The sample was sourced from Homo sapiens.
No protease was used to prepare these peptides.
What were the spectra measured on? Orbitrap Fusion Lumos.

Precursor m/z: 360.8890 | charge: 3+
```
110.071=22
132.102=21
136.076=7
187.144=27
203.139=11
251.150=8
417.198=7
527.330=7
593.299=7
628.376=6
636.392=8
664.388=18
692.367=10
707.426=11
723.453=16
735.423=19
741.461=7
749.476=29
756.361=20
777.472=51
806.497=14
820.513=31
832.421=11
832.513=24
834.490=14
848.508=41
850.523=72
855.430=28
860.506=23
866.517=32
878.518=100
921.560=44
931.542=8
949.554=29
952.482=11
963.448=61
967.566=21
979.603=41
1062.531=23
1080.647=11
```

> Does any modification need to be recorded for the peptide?
No modification to report.

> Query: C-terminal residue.
Leucine or isoleucine [L/I].

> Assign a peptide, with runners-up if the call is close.
TLREKLHAI
Certainty: confident, 99%

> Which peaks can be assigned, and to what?
132.10 is y1 | 203.14 is y2 | 866.52 is y7 | 979.60 is y8 | 628.38 is b5 | 741.46 is b6 | 878.52 is b7 | 949.55 is b8 | 848.51 is y7-H2O | 723.45 is b6-H2O | 860.51 is b7-H2O | 931.54 is b8-H2O | 187.14 is a2 | 850.52 is a7 | 921.56 is a8 | 1080.65 is prec | 251.15 is int. LH | 527.33 is int. LREK | 110.07 is imm H